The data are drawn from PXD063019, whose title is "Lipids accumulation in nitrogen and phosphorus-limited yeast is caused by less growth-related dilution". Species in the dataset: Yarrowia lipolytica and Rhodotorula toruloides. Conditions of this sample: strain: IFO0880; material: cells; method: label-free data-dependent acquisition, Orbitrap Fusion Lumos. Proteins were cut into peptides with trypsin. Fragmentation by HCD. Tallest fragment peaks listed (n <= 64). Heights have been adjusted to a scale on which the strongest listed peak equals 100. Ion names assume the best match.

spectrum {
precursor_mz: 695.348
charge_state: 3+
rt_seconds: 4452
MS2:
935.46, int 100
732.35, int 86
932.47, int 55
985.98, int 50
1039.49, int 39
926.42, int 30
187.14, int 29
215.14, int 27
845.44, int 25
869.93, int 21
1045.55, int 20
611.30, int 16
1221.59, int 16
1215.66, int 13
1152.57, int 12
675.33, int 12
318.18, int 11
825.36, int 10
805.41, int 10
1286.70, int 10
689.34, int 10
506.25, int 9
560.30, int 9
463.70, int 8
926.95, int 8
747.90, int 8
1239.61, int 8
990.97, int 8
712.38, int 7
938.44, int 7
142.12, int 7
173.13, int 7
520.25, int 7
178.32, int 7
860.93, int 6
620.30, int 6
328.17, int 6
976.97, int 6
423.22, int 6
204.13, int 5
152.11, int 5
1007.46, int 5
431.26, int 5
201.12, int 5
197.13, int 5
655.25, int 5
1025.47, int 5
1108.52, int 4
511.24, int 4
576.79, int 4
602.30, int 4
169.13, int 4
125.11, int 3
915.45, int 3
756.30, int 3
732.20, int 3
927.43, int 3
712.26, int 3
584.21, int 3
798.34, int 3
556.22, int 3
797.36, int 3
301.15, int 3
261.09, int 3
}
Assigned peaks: 204.13 [y2], 318.18 [y3], 431.26 [y4], 560.30 [y5], 675.33 [y6], 732.35 [y7], 845.44 [y8], 423.22 [y8++], 932.47 [y9], 1045.55 [y10], 1215.66 [y12], 1286.70 [y13], 712.38 [y14++], 747.90 [y15++], 805.41 [y16++], 869.93 [y17++], 935.46 [y18++], 985.98 [y19++], 215.14 [b2], 798.34 [b7], 463.70 [b9++], 1039.49 [b10], 520.25 [b10++], 1152.57 [b11], 576.79 [b11++], 1239.61 [b12], 620.30 [b12++], 301.15 [y3-NH3], 915.45 [y9-NH3], 860.93 [y17-H2O++], 926.95 [y18-NH3++], 976.97 [y19-H2O++], 197.13 [b2-H2O], 328.17 [b3-H2O], 511.24 [b10-H2O++], 1221.59 [b12-H2O], 611.30 [b12-H2O++], 187.14 [a2], 689.34 [parent-H2O+++], 173.13 [internal-LS-CO], 201.12 [internal-LS]
Assignment: LTMEDAHAGILSLGDELNGK
Posterior probability: 0.99
Intensity explained: 84%
Backbone bonds with an ion: 18 of 19
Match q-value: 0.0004
Stretches of unproven order: G19-K20